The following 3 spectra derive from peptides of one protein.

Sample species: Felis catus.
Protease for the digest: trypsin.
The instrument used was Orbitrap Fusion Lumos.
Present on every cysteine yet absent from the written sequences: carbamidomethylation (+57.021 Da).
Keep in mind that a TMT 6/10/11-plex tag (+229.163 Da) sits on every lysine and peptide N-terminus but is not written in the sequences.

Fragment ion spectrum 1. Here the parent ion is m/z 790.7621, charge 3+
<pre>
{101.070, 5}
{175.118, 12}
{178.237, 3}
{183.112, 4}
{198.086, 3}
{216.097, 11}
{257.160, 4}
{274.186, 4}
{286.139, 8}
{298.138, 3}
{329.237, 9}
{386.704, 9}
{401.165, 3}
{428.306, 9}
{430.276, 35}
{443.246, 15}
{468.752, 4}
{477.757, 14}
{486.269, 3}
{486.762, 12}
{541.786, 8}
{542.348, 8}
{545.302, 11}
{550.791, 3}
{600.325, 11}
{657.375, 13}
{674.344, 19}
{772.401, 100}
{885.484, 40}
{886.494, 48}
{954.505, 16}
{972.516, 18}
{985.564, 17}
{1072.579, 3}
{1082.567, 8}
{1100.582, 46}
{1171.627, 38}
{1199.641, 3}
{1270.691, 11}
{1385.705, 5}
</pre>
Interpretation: VVNDDLSQVADVLVEDGVVR
Estimated confidence: 99%
Lower-ranked matches: -
Peak identities:
| m/z | ion |
|---|---|
| 772.401 | b(5)+ |
| 886.494 | y(8)+ |
| 1100.582 | b(8)+ |
| 885.484 | b(6)+ |
| 1171.627 | y(11)+ |
| 430.276 | y(4)+ |
| 674.344 | y(6)+ |
| 972.516 | b(7)+ |
| 985.564 | y(9)+ |
| 954.505 | b(7)-H2O+ |
| 657.375 | b(4)+ |
| 175.118 | y(1)+ |
| 216.097 | internal-SQ |
| 545.302 | y(5)+ |
| 428.306 | b(2)+ |
| 329.237 | b(1)+ |
| 542.348 | b(3)+ |
| 1082.567 | b(8)-H2O+ |
| 286.139 | internal-VAD |
| 101.070 | immonium Q |
| 1385.705 | b(11)+ |
| 257.160 | y(2)-NH3+ |
| 274.186 | y(2)+ |
| 1072.579 | a(8)+ |
| 1199.641 | b(9)+ |
| 198.086 | internal-SQ-H2O |
| 401.165 | internal-VEDG |

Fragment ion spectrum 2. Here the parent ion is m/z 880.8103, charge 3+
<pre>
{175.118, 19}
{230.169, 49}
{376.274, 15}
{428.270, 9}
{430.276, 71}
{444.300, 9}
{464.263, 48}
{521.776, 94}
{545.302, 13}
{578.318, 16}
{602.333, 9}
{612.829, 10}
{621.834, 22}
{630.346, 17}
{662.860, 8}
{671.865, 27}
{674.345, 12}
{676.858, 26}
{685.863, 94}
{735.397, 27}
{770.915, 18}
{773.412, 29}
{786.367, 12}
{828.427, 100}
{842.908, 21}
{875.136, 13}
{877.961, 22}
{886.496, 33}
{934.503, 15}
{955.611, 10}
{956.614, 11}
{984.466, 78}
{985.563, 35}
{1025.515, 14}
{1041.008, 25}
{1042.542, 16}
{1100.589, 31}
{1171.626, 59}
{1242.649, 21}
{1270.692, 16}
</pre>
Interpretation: GGRVVNDDLSQVADVLVEDGVVR
Estimated confidence: 99%
Lower-ranked matches: -
Peak identities:
| m/z | ion |
|---|---|
| 828.427 | b(14)++ |
| 685.863 | b(11)++ |
| 521.776 | b(8)++ |
| 430.276 | y(4)+ |
| 1171.626 | y(11)+ |
| 230.169 | whole tag |
| 464.263 | b(7)++ |
| 985.563 | y(9)+ |
| 886.496 | y(8)+ |
| 1100.589 | y(10)+ |
| 773.412 | y(7)+ |
| 735.397 | b(12)++ |
| 676.858 | b(11)-H2O++ |
| 877.961 | b(15)++ |
| 621.834 | b(10)++ |
| 1242.649 | b(10)+ |
| 175.118 | y(1)+ |
| 770.915 | b(13)++ |
| 578.318 | b(9)++ |
| 1042.542 | b(8)+ |
| 1270.692 | y(12)+ |
| 934.503 | b(16)++ |
| 1025.515 | b(8)-NH3+ |
| 875.136 | prec-NH3+++ |
| 545.302 | y(5)+ |
| 674.345 | y(6)+ |
| 612.829 | b(10)-H2O++ |

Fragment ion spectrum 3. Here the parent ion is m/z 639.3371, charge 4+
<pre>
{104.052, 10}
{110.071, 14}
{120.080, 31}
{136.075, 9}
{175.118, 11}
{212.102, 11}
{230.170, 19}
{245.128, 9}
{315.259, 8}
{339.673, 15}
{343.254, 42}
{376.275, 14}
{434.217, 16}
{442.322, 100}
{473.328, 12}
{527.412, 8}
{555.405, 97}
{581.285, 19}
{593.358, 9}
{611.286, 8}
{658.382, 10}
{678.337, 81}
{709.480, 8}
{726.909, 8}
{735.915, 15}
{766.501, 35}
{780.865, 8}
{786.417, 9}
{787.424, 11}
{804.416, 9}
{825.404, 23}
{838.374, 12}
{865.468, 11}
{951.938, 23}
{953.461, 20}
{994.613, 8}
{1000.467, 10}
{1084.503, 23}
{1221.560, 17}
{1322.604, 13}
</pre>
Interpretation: LVLPGGIDTHTHMQFPFMGAR
Estimated confidence: 99%
Lower-ranked matches: -
Peak identities:
| m/z | ion |
|---|---|
| 442.322 | b(2)+ |
| 555.405 | b(3)+ |
| 678.337 | y(6)+ |
| 343.254 | b(1)+ |
| 766.501 | b(6)+ |
| 120.080 | immonium F |
| 951.938 | y(17)++ |
| 1084.503 | y(9)+ |
| 825.404 | y(7)+ |
| 953.461 | y(8)+ |
| 581.285 | y(5)+ |
| 230.170 | whole tag |
| 1221.560 | y(10)+ |
| 434.217 | y(4)+ |
| 339.673 | y(6)++ |
| 735.915 | b(12)++ |
| 110.071 | immonium H |
| 1322.604 | y(11)+ |
| 838.374 | y(14)++ |
| 865.468 | b(14)++ |
| 175.118 | y(1)+ |
| 212.102 | internal-PGG |
| 1000.467 | y(18)++ |
| 104.052 | immonium M |
| 658.382 | b(11)-H2O++ |
| 245.128 | internal-FP |
| 315.259 | a(1)+ |
| 709.480 | b(5)+ |
| 611.286 | y(10)++ |
| 527.412 | a(3)+ |
| 726.909 | b(12)-H2O++ |
| 994.613 | b(8)+ |
| 780.865 | y(13)++ |

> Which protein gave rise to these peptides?
Amidohydrolase-related domain-containing protein (DPYS, A0ABI7YJM2).

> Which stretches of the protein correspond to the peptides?
GGRVVNDDLSQVADVLVEDGVVR (11-33), VVNDDLSQVADVLVEDGVVR (14-33), LVLPGGIDTHTHMQFPFMGAR (58-78).

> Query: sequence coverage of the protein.
44 of 535 residues (8%).